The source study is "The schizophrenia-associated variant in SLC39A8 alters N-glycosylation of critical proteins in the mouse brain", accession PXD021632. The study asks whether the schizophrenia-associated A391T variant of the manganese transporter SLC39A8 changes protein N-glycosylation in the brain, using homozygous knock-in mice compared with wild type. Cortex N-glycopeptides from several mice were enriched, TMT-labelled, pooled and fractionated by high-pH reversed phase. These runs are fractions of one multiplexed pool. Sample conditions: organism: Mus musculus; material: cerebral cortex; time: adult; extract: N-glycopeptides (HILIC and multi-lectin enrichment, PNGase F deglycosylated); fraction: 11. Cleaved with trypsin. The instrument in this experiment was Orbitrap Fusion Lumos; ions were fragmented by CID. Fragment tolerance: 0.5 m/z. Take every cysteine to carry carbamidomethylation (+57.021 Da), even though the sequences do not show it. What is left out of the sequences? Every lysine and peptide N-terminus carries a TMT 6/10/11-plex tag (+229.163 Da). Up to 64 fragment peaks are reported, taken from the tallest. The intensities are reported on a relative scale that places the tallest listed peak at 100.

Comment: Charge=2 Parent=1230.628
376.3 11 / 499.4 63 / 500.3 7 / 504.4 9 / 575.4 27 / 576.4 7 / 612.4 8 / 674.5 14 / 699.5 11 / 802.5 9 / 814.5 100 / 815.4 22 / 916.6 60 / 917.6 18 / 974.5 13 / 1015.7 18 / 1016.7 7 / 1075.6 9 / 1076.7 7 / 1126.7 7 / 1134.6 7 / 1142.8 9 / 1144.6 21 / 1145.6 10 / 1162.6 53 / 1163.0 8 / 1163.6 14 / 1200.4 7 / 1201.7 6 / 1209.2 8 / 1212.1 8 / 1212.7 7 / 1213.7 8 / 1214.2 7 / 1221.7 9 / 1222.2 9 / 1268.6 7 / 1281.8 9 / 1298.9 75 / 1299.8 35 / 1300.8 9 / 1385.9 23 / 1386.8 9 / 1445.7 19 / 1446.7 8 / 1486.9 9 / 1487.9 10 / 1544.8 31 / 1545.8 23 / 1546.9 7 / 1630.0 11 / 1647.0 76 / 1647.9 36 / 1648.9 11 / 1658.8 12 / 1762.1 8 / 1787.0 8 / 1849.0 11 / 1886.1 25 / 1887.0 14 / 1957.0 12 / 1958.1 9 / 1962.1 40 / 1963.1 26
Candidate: GPDLSN[Deamidated]CTSPWVNQVAQK
Posterior probability: 99%
Monoisotopic mass: 2459.2521 Da
Share of listed intensity explained: 88%
Backbone bonds with an ion: 15 of 17
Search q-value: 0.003
Neutral mass: 2459.241 Da
Peak assignments: 376.3 [y1], 499.4 [b3], 500.3 [b3 M+1], 504.4 [y2], 575.4 [y3], 576.4 [y3 M+1], 612.4 [b4], 674.5 [y4], 699.5 [b5], 802.5 [y5], 814.5 [b6], 815.4 [b6 M+1], 916.6 [y6], 917.6 [y6 M+1], 974.5 [b7], 1015.7 [y7], 1016.7 [y7 M+1], 1075.6 [b8], 1076.7 [b8 M+1], 1134.6 [a9], 1144.6 [b9-H2O], 1162.6 [b9], 1201.7 [y8], 1221.7 [precursor-H2O 2+], 1281.8 [y9-NH3], 1298.9 [y9], 1299.8 [y9 M+1], 1385.9 [y10], 1386.8 [y10 M+1], 1445.7 [b11], 1446.7 [b11 M+1], 1486.9 [y11], 1487.9 [y11 M+1], 1544.8 [b12], 1545.8 [b12 M+1], 1647.0 [y12], 1647.9 [y12 M+1], 1658.8 [b13], 1762.1 [y13], 1787.0 [b14], 1849.0 [y14], 1886.1 [b15], 1887.0 [b15 M+1], 1957.0 [b16], 1958.1 [b16 M+1], 1962.1 [y15], 1963.1 [y15 M+1]